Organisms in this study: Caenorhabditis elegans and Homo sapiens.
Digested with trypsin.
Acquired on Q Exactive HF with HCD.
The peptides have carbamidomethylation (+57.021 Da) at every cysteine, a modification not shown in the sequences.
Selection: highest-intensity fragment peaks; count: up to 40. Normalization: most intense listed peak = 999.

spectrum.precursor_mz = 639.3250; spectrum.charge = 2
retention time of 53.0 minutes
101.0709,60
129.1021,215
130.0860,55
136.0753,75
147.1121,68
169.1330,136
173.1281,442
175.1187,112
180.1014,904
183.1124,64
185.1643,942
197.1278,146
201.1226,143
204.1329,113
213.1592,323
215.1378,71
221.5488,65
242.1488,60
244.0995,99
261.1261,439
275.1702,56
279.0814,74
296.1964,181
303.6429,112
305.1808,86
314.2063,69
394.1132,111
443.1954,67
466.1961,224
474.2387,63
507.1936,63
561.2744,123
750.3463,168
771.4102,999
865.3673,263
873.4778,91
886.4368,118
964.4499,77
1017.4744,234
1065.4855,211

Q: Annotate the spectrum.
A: 147.11 [y1 +K], 204.13 [y2 +G], 305.18 [y3 +T], 750.35 [y7], 865.37 [y8 +D], 1065.49 [y10 +TV], 213.16 [b2 +VI], 314.21 [b3 +T], 129.10 [y1-H2O], 130.09 [y1-NH3], 296.20 [b3-H2O], 185.16 [a2]

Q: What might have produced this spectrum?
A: VITVDGN(deam)ICTGK
Conf.: strong

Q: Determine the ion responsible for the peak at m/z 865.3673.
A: You are looking at y8 at m/z 865.3673, which corresponds to the last 8 residues (DGNICTGK), charge 1+.

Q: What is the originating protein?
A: NADH dehydrogenase [ubiquinone] 1 alpha subcomplex subunit 10, mitochondrial (NDUFA10, O95299, Homo sapiens), residues 59 to 70.

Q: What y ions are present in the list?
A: y1, y2, y3, y7, y8 and y10.